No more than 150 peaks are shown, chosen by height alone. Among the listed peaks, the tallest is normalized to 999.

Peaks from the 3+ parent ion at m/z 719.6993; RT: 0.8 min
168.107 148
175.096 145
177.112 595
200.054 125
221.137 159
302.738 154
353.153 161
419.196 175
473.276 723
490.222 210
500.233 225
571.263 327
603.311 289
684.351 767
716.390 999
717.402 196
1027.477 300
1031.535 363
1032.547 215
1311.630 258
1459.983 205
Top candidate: (cam)-SHAFAIVDEVDSILIDEAR (prob. 0.65); SH(cam)AFAIVDEVDSILIDEAR (prob. 0.10)
The site of the modification is ambiguous.
Observed mass: 2156.076 Da
Fragment annotation (first sequence): b3 at 353.153 | y4 at 490.222 | b4 at 500.233 | b5 at 571.263 | y5 at 603.311 | b6 at 684.351 | y6 at 716.390 | b9 at 1027.477 | y9 at 1031.535 | y9 M+1 at 1032.547

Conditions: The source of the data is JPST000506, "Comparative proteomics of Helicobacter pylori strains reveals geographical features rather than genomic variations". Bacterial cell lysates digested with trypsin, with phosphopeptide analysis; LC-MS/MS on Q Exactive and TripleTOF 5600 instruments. The sample: organism: Helicobacter pylori. Proteolysis: trypsin.